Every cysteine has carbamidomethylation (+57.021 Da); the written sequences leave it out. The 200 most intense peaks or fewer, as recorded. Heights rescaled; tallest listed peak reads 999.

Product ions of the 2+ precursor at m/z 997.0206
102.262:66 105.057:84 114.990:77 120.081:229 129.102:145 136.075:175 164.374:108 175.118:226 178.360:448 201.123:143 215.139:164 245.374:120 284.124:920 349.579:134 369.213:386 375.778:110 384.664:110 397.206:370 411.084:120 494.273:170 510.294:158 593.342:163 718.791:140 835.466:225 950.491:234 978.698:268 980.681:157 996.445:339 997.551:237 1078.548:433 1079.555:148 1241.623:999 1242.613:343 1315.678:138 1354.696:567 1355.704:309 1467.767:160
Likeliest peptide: EIPADILYQDELVTAFR
Estimated confidence: secure, 99%
Molecular formula: C91H141N21O29
Precursor mass error: +3.1 ppm
Explained intensity: 62%
Bonds covered: 9 of 16
Protein match: Hit family protein (VC_1897, Q9KQV1)
Measured neutral mass: 1992.027 Da
Residues the ladder does not order: E1-D5, E11-L12, T14-F16
Identified fragments:
175.118 y1
494.273 y4
593.342 y5
835.466 y7
950.491 y8
1078.548 y9
1241.623 y10
1354.696 y11
1467.767 y12
215.139 a2
201.123 internal VT
284.124 internal PAD
397.206 internal IPAD
510.294 internal PADIL
120.081 immonium F
136.075 immonium Y
1079.555 y9 13C
1355.704 y11 13C

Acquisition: The origin of the sample is Vibrio cholerae O1 biovar El Tor str. N16961. Recorded for this sample: strain: N16961; material: membrane fraction; fraction: gel band 10. The peptides result from digestion with trypsin. The experiment used Orbitrap Fusion Lumos as its mass spectrometer.